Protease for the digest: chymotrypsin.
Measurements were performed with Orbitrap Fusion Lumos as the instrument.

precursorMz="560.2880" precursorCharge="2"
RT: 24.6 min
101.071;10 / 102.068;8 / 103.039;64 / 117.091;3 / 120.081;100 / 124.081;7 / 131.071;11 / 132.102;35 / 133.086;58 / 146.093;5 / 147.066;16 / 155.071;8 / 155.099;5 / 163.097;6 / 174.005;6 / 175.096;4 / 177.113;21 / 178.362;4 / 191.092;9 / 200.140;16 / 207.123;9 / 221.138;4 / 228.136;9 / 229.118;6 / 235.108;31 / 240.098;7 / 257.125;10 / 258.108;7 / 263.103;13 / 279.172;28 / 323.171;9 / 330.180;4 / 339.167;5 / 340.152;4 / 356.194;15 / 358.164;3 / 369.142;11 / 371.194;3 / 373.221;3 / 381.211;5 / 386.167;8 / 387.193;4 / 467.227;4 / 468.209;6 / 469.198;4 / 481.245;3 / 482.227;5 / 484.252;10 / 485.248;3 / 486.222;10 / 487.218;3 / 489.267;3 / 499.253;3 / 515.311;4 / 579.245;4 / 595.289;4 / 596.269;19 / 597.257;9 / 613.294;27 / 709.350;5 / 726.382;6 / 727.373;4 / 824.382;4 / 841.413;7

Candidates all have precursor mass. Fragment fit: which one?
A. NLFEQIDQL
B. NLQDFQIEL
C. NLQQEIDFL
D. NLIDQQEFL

Answer: C

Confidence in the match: 99%
Peak identities: 101.071 (immonium Q); 120.081 (immonium F); 132.102 (y1); 200.140 (a2); 228.136 (b2); 279.172 (y2); 339.167 (b3-NH3); 340.152 (int EID-H2O); 356.194 (b3); 358.164 (int EID); 371.194 (int QEI); 386.167 (int QQE); 467.227 (b4-NH3); 484.252 (b4); 486.222 (int QEID); 489.267 (y4-H2O); 499.253 (int LQQE); 595.289 (b5-H2O); 596.269 (b5-NH3); 613.294 (b5); 709.350 (b6-NH3); 726.382 (b6); 824.382 (b7-NH3); 841.413 (b7)